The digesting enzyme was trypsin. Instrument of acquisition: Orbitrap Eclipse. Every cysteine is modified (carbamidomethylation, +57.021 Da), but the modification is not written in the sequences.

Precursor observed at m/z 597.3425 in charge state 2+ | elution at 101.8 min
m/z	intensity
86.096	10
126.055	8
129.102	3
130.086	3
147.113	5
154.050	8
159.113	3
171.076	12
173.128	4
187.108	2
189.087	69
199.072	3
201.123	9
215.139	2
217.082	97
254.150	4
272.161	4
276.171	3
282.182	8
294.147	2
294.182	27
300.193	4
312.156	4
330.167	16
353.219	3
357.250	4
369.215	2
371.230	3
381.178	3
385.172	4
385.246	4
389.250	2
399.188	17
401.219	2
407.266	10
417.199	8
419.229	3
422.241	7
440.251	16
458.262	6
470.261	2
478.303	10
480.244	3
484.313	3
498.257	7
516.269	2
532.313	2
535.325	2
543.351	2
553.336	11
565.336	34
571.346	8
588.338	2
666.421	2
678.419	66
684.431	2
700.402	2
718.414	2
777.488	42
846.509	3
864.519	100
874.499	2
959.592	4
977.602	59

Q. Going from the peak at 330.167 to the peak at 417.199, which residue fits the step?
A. Difference 87.032, in line with serine (S) (residue mass 87.032).

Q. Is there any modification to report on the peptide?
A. No, nothing to report.

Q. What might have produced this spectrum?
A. SELSVLSAIFK
Confidence in the match: very high
Close rivals: n/a

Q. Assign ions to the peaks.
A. 86.096: immonium L/I, 129.102: y1-H2O, 130.086: y1-NH3, 147.113: y1, 159.113: int(SV-CO), 173.128: int(LS-CO), 187.108: int(SV), 189.087: a2, 199.072: b2-H2O, 201.123: int(LS), 217.082: b2, 254.150: int(LSA-H2O), 272.161: int(LSA), 276.171: y2-H2O, 282.182: int(LSV-H2O), 294.182: y2, 300.193: int(LSV), 312.156: b3-H2O, 330.167: b3, 371.230: int(VLSA), 385.246: int(LSAI), 389.250: y7^2+, 399.188: b4-H2O, 407.266: y3, 417.199: b4, 419.229: int(SAIF), 478.303: y4, 498.257: b5-H2O, 516.269: b5, 565.336: y5, 588.338: p-H2O^2+, 678.419: y6, 777.488: y7, 846.509: y8-H2O, 864.519: y8, 959.592: y9-H2O, 977.602: y9

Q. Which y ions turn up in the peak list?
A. y1, y2, y3, y4, y5, y6, y7, y8 and y9.

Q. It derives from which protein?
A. Single-stranded DNA-binding protein WHY1, chloroplastic (KIW84_043919, A0A9D4XJA7, Pisum sativum), residues 217 to 227.